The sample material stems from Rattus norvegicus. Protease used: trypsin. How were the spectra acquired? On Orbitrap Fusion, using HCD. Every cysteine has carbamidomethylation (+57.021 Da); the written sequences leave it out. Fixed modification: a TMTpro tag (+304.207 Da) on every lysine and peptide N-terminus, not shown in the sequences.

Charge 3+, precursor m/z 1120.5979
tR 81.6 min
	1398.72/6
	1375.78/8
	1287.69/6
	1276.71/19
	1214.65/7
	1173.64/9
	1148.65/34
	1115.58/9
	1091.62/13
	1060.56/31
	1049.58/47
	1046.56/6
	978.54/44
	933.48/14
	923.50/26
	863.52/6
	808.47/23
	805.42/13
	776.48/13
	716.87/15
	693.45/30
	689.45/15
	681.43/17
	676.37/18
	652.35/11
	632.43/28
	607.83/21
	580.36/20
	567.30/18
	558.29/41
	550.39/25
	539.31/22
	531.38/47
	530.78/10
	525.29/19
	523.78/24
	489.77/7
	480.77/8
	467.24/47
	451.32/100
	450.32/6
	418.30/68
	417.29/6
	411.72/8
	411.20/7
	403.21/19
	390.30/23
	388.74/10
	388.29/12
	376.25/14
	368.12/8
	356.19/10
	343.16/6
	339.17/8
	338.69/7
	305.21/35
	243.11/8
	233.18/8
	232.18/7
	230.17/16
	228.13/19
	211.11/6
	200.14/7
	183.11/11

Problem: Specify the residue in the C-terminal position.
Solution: Lysine, i.e. K.

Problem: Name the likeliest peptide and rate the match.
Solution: LLTGSSDAVQVQVDNLQNLHDDLEK (confidence 99%)

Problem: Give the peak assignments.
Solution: 451.32 (y1 +K); 580.36 (y2 +E); 693.45 (y3 +L); 808.47 (y4 +D); 923.50 (y5 +D); 1060.56 (y6 +H); 530.78 (y6++); 1173.64 (y7 +L); 1287.69 (y8 +N); 418.30 (b1 +L); 531.38 (b2 +L); 632.43 (b3 +T); 689.45 (b4 +G); 776.48 (b5 +S); 863.52 (b6 +S); 978.54 (b7 +D); 1049.58 (b8 +A); 1148.65 (b9 +V); 1276.71 (b10 +Q); 1375.78 (b11 +V); 1398.72 (y9-NH3); 390.30 (a1); 200.14 (VQ-CO internal); 228.13 (VQ internal); 243.11 (QN internal); 343.16 (QVD internal); 356.19 (QVQ internal); 368.12 (HDD internal); 305.21 (tag ion)

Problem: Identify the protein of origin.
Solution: Spectrin repeat containing nuclear envelope protein 1 (Syne1, A0ABK0LEP2), residues 7161 to 7185 (other genes whose proteins hold it: 1).

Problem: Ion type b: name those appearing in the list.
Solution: b1, b2, b3, b4, b5, b6, b7, b8, b9, b10 and b11.

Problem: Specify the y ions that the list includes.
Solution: y1, y2, y3, y4, y5, y6, y7 and y8.